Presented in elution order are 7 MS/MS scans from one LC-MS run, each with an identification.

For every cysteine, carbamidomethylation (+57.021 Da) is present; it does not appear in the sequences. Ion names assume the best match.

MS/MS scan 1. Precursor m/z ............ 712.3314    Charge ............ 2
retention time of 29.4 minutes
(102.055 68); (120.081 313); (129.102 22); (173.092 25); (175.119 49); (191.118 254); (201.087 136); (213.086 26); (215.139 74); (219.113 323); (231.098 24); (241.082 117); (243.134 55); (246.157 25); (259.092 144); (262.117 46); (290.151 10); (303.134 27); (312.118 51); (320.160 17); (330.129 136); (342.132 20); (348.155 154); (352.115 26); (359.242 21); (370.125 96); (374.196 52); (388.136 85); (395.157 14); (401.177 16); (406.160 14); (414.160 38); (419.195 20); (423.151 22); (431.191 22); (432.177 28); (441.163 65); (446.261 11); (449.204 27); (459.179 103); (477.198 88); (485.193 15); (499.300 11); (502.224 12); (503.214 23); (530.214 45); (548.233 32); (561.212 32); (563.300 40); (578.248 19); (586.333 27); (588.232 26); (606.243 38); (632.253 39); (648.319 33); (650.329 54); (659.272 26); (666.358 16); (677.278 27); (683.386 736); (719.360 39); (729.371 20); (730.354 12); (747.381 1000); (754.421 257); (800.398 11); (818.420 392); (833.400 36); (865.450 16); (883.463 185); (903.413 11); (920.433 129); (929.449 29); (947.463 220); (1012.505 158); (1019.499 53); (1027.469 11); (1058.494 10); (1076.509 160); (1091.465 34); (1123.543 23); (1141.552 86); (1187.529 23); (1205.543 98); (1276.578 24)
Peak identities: 175.119 y1 +R, 246.157 y2 +A, 747.381 y8, 374.196 y8²⁺, 818.420 y9 +A, 947.463 y10 +E, 1076.509 y11 +E, 348.155 b3 +M[Oxidation]SL, 477.198 b4 +E, 606.243 b5 +E, 677.278 b6 +A, 729.371 y8-H2O, 730.354 y8-NH3, 800.398 y9-H2O, 929.449 y10-H2O, 1058.494 y11-H2O, 588.232 b5-H2O, 659.272 b6-H2O, 320.160 a3, 449.204 a4, 578.248 a5, 312.118 internal EEA-H2O, 330.129 internal EEA, 102.055 imm. E
Proposed peptides: {"M[Oxidation]SLEEAANSSAAAR": 0.90}
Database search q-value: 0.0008
Taxon: Sordaria macrospora

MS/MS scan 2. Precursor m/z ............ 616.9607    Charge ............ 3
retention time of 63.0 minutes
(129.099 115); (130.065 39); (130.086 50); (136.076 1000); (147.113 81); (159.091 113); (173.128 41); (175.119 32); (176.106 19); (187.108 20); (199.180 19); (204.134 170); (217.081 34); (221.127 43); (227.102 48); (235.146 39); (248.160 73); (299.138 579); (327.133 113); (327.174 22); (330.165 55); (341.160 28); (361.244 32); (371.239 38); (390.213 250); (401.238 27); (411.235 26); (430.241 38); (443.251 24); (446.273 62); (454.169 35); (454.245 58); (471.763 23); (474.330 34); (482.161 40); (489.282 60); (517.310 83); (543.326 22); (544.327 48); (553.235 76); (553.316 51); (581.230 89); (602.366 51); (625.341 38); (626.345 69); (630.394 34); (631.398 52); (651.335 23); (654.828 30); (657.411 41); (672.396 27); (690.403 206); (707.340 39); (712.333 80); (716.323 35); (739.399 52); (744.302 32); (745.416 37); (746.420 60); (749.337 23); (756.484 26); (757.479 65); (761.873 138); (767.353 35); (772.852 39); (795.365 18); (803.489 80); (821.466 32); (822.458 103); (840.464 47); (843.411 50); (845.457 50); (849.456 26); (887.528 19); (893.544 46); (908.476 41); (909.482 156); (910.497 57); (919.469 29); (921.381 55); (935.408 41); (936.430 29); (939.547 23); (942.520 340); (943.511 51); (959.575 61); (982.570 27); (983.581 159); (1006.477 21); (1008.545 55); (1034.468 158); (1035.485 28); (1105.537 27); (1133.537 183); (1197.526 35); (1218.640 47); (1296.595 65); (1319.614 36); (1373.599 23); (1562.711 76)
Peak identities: 147.113 y1 +K, 204.134 y2 +G, 390.213 y3 +W, 489.282 y4 +V, 602.366 y5 +L, 942.520 y8 +PGW, 471.763 y8²⁺, 654.828 y11²⁺ +NDH, 761.873 y13²⁺ +VD, 843.411 y14²⁺ +Y, 327.133 b2 +YY, 130.086 y1-NH3, 187.108 y2-NH3, 299.138 a2, 341.160 internal PGW, 454.245 internal PGWL, 482.161 internal DNDH, 553.316 internal PGWLV, 136.076 imm. Y, 159.091 imm. W
Proposed peptides: {"YYVDNDHPGWLVWGK": 0.99}
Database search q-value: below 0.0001
Taxon: Sordaria macrospora
Probably co-isolated: MPGGHSSIPSDHTSIGVLSELITK (4+), giving 248.160 y2, 361.244 y3, 474.330 y4, 690.403 y6, 767.353 b8, 803.489 y7, 959.575 y9

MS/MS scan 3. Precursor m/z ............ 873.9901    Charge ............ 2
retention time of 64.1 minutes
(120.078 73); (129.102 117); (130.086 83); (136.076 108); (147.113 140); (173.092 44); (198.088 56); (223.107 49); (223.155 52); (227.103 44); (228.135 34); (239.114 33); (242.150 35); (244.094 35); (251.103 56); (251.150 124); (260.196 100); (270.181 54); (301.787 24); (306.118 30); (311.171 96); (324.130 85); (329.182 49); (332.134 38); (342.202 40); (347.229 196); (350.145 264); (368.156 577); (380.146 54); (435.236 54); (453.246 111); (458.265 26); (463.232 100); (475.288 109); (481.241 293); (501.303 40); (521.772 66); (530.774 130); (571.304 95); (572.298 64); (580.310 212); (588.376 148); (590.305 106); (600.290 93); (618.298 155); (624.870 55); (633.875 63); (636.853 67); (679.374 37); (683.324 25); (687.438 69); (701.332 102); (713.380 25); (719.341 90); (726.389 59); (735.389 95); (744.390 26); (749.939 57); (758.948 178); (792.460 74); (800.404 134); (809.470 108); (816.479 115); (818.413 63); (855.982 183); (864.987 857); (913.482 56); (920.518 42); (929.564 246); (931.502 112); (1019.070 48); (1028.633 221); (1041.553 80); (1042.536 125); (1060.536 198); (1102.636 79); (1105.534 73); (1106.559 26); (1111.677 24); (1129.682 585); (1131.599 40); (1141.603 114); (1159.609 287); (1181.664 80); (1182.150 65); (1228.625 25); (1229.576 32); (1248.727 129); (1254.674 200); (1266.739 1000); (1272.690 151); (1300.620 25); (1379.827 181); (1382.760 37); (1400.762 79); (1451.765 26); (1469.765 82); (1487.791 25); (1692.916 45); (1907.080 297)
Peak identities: 147.113 y1 +K, 260.196 y2 +I, 347.229 y3 +S, 475.288 y4 +Q, 588.376 y5 +L, 687.438 y6 +V, 816.479 y7 +E, 929.564 y8 +I, 1028.633 y9 +V, 1129.682 y10 +T, 1266.739 y11 +H, 633.875 y11²⁺, 1379.827 y12 +L, 758.948 y13²⁺ +H, 809.470 y14²⁺ +T, 368.156 b3 +ETH, 481.241 b4 +L, 618.298 b5 +H, 719.341 b6 +T, 818.413 b7 +V, 931.502 b8 +I, 1060.536 b9 +E, 530.774 b9²⁺, 1159.609 b10 +V, 580.310 b10²⁺, 1272.690 b11 +L, 636.853 b11²⁺, 1400.762 b12 +Q, 1487.791 b13 +S, 744.390 b13²⁺, 129.102 y1-H2O, 130.086 y1-NH3, 458.265 y4-NH3, 1111.677 y10-H2O, 1248.727 y11-H2O, 624.870 y11-H2O²⁺, 749.939 y13-H2O²⁺, 350.145 b3-H2O, 463.232 b4-H2O, 600.290 b5-H2O, 701.332 b6-H2O, 800.404 b7-H2O, 913.482 b8-H2O, 1042.536 b9-H2O, 521.772 b9-H2O²⁺, 1141.603 b10-H2O, 571.304 b10-H2O²⁺, 1254.674 b11-H2O, 1382.760 b12-H2O, 1469.765 b13-H2O, 735.389 b13-H2O²⁺, 453.246 a4, 590.305 a5, 864.987 parent-H2O²⁺, 223.155 internal HL-CO, 239.114 internal TH, 242.150 internal LQ, 251.150 internal HL, 311.171 internal LQS-H2O, 329.182 internal LQS, 342.202 internal VIE
Proposed peptides: {"ETHLHTVIEVLQSIK": 0.99}
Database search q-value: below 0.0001
Taxon: Sordaria macrospora

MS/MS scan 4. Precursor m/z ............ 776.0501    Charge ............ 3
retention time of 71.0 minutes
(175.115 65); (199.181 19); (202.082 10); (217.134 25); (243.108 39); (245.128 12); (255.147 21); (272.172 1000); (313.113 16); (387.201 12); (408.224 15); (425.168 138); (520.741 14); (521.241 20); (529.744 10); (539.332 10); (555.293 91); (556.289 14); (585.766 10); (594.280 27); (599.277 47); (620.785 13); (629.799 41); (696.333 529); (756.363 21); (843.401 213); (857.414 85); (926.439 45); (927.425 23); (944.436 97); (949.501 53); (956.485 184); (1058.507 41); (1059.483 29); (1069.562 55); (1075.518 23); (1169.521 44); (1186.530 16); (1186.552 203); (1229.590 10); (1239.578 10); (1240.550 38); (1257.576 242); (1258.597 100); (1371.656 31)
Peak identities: 272.172 y2 +PR, 387.201 y3 +D, 599.277 y5 +PD, 696.333 y6 +P, 843.401 y7 +F, 956.485 y8 +L, 1069.562 y9 +I, 245.128 b2 +FP, 555.293 b6, 756.363 b8 +SN, 857.414 b9 +T, 944.436 b10 +S, 1058.507 b11 +N, 1186.552 b12 +Q, 1257.576 b13 +A, 255.147 y2-NH3, 243.108 y4-NH3²⁺, 926.439 b10-H2O, 927.425 b10-NH3, 1169.521 b12-NH3, 1239.578 b13-H2O, 1240.550 b13-NH3, 217.134 a2, 1229.590 a13, 202.082 internal SN, 408.224 internal PGPGV, 425.168 internal PPDD
Proposed peptides: {"FPGPGVSNTSNQAILFPPDDPR": 0.90}
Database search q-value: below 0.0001
Taxon: Sordaria macrospora

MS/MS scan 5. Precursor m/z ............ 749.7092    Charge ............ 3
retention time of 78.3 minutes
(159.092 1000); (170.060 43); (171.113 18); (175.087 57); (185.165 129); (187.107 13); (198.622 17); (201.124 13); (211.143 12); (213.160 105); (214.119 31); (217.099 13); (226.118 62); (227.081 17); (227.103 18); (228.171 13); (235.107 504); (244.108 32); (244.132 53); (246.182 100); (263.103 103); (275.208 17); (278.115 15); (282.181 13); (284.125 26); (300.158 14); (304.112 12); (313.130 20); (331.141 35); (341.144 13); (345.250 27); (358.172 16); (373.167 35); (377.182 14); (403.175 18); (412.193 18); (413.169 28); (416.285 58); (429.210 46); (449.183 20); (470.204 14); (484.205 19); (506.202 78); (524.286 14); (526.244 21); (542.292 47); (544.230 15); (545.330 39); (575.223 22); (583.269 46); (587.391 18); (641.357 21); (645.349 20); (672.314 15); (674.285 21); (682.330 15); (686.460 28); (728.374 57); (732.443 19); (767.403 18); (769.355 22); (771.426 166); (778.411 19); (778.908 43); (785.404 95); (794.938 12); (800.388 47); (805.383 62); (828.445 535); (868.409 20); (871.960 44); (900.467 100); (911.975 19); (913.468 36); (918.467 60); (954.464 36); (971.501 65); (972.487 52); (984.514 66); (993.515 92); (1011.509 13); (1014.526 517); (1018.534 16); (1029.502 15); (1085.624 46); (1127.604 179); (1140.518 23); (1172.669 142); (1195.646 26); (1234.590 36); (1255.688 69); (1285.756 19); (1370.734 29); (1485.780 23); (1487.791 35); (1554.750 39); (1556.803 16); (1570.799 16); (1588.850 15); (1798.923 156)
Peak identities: 246.182 y2 +VK, 345.250 y3 +V, 416.285 y4 +A, 545.330 y5 +E, 771.426 y7 +PE, 828.445 y8 +G, 1014.526 y9 +W, 1127.604 y10 +I, 1370.734 y12 +DK, 778.411 y14²⁺ +AN, 1798.923 y17 +GSV, 263.103 b2 +DF, 449.183 b3 +W, 506.202 b4 +G, 228.171 y2-H2O, 575.223 b5-H2O, 235.107 a2, 171.113 internal VA, 187.107 internal SV, 227.103 internal PE, 244.108 internal WG, 284.125 internal GPE, 300.158 internal EAV, 313.130 internal WGS-H2O, 331.141 internal WGS, 358.172 internal NDK, 413.169 internal GPEE, 429.210 internal ANDK, 470.204 internal WGPE, 159.092 imm. W
Proposed peptides: {"DFWGSVANDKIWGPEEAVVK": 0.99}
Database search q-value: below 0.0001
Taxon: Sordaria macrospora

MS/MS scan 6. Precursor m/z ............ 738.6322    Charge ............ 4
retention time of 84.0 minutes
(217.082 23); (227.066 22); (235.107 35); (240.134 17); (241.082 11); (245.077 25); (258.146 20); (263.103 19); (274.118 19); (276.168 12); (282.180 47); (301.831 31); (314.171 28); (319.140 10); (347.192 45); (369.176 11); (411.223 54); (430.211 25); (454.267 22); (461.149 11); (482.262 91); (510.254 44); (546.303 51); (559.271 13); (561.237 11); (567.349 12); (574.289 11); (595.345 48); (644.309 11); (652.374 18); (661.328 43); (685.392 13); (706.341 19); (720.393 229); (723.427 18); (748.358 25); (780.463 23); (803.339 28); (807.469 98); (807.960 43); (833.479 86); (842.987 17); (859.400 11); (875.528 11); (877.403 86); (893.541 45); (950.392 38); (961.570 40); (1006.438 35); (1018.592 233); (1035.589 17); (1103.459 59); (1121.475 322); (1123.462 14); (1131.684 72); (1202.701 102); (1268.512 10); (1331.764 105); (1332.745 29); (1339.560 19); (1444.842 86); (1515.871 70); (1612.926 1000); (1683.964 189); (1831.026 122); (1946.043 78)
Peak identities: 347.192 y3 +AEK, 510.254 y4 +Y, 720.393 y6 +PL, 833.479 y7 +L, 961.570 y8 +K, 1018.592 y9 +G, 1131.684 y10 +L, 1202.701 y11 +A, 1331.764 y12 +E, 1444.842 y13 +I, 1515.871 y14 +A, 1612.926 y15 +P, 1683.964 y16 +A, 1831.026 y17 +F, 1946.043 y18 +D, 319.140 b3 +GNF, 546.303 b5 +KV, 661.328 b6 +D, 748.358 b7 +S, 877.403 b8 +E, 1006.438 b9 +E, 1121.475 b10 +D, 561.237 b10²⁺, 1339.560 b12 +FA, 258.146 y2-H2O, 430.211 b4-NH3, 644.309 b6-NH3, 859.400 b8-H2O, 1103.459 b10-H2O, 217.082 internal SE, 227.066 internal ED-H2O, 235.107 internal YA, 240.134 internal APA, 245.077 internal ED, 263.103 internal DF, 276.168 internal FK, 282.180 internal PAI, 314.171 internal AIE, 411.223 internal PAIE, 461.149 internal DSEE, 482.262 internal PAIEA, 574.289 internal PLYAE, 595.345 internal PAIEAL
Proposed peptides: {"GNFKVDSEEDFAPAIEALGKLPLYAEK": 0.99}
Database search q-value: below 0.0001
Taxon: Sordaria macrospora

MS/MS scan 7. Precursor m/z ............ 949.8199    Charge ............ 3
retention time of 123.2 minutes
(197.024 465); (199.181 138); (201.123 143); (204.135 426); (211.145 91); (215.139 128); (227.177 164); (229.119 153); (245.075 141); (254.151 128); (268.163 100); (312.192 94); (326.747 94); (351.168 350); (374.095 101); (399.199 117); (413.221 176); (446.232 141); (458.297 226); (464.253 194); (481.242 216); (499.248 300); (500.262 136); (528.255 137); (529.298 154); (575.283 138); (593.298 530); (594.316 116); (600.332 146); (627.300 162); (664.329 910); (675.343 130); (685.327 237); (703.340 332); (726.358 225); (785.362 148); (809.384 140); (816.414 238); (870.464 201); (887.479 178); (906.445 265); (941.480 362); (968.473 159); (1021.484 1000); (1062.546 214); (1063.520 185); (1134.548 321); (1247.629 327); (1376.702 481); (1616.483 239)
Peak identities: 204.135 y2 +GK, 351.168 y3 +M[Oxidation], 464.253 y4 +L, 593.298 y5 +E, 664.329 y6 +A, 906.445 y8 +EL, 1021.484 y9 +D, 1376.702 y12 +ELL, 446.232 b5, 703.340 b7 +AW, 816.414 b8 +I, 887.479 b9 +A, 529.298 y5-CH4SO, 575.283 y5-H2O, 600.332 y6-CH4SO, 499.248 b6-H2O, 685.327 b7-H2O, 675.343 a7, 199.181 internal LL-CO, 201.123 internal TV, 227.177 internal LL, 229.119 internal VE, 245.075 internal DE, 627.300 internal PAETVE
Proposed peptides: {"SVGTTAWIASPAETVELLDELAELM[Oxidation]GK": 0.90}
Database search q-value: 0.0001
Taxon: Sordaria macrospora

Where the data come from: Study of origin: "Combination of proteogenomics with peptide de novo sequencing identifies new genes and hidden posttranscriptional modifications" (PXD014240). The sample was sourced from Sordaria macrospora. Conditions of this sample: strain: R19027 (wild type); genotype: wild type; genome: PRJNA391581; material: mycelium; time: 7 days; medium: BMM liquid medium; method: trypsin digestion, pH 8. Protein cleavage by trypsin.